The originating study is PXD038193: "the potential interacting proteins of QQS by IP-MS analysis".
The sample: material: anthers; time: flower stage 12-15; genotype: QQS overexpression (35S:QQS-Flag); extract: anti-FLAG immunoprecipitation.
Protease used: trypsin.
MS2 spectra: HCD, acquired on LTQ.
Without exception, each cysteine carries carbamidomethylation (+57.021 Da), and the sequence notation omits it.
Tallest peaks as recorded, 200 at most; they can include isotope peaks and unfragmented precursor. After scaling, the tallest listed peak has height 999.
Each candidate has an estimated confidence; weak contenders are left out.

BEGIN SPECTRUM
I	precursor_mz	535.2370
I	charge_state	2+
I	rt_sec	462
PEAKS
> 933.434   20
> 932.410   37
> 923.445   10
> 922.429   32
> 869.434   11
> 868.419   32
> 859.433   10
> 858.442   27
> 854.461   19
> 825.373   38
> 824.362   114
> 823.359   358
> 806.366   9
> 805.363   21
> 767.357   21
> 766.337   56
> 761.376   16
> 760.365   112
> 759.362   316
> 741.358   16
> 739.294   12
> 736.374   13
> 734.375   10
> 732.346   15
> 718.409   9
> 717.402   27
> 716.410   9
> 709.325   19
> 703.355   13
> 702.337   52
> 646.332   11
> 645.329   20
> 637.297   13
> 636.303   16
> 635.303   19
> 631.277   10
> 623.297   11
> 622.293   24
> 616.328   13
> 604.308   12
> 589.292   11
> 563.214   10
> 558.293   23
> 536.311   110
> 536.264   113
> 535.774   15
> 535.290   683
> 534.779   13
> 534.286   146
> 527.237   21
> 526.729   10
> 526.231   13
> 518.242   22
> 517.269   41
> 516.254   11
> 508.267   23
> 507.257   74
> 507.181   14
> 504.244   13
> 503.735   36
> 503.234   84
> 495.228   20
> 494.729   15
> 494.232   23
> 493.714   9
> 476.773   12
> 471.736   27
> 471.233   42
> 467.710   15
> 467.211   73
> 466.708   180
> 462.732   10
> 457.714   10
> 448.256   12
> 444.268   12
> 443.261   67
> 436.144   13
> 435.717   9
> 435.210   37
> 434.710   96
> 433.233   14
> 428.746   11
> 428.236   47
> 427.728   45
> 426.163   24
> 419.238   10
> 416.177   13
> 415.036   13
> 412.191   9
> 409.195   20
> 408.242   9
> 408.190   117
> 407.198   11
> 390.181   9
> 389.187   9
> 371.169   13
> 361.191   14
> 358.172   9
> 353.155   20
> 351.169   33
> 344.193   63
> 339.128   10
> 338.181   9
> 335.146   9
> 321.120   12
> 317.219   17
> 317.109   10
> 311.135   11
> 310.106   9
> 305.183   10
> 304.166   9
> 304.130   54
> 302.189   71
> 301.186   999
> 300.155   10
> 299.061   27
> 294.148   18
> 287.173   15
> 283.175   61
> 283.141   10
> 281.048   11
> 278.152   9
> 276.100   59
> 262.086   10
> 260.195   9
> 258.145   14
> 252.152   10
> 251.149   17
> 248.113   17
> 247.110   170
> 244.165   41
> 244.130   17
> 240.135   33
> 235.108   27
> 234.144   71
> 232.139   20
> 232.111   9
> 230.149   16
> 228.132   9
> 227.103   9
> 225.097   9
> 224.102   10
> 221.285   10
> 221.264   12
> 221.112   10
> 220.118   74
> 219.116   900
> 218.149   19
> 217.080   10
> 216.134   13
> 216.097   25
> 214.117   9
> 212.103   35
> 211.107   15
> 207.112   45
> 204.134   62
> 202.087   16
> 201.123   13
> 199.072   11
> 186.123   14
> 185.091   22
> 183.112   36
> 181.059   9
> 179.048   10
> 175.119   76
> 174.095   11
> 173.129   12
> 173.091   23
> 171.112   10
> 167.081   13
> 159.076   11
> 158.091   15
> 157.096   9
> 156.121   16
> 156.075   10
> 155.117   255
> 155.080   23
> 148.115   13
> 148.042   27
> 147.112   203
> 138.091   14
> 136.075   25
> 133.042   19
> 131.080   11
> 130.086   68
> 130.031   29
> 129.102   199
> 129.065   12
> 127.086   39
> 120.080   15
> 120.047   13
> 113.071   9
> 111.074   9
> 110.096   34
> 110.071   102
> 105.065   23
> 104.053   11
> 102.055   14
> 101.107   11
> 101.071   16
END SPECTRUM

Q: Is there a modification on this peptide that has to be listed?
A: Yes, the peptide carries oxidation on M1 and oxidation on M10.

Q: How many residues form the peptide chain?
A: Residue count: 11.

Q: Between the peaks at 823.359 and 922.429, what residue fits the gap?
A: A residue mass of 99.068, that of valine (V), matches the observed gap of 99.070.

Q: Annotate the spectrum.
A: [(101.107, "imm(K)"), (104.053, "imm(M)"), (120.047, "a1"), (129.102, "y1-H2O"), (130.086, "y1-NH3"), (147.112, "y1"), (148.115, "y1+i"), (183.112, "b2-CH4SO"), (214.117, "internal-VGG"), (219.116, "a2"), (220.118, "a2+i"), (230.149, "y2-CH4SO"), (240.135, "b3-CH4SO"), (247.110, "b2"), (248.113, "b2+i"), (262.086, "internal-GGM(+15.99)"), (287.173, "y3-CH4SO"), (294.148, "y2"), (304.130, "b3"), (317.109, "internal-GGSD"), (344.193, "y4-CH4SO"), (351.169, "y3"), (390.181, "y4-H2O"), (408.190, "y4"), (409.195, "y4+i"), (443.261, "y5-CH4SO"), (444.268, "y5-CH4SO+i"), (503.234, "prec-CH4SO²⁺"), (503.735, "prec-CH4SO²⁺+i"), (507.257, "y5"), (526.231, "prec-H2O²⁺"), (526.729, "prec-H2O²⁺+i"), (563.214, "b6"), (702.337, "y8-CH4SO"), (759.362, "y9-CH4SO"), (760.365, "y9-CH4SO+i"), (766.337, "y8"), (823.359, "y9"), (824.362, "y9+i"), (825.373, "y9+2i"), (922.429, "y10")]

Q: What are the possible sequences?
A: M(+15.99)VGGSDVGGM(+15.99)K (very high, 99%)

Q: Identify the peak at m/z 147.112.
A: The peak at m/z 147.112 is y1: the last residue (K), charge 1+.

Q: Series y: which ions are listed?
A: y1, y2, y3, y4, y5, y8, y9 and y10.

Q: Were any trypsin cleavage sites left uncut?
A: No missed sites.

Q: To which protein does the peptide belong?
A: Probable cinnamyl alcohol dehydrogenase 9 (CAD9, P42734), residues 297 to 307.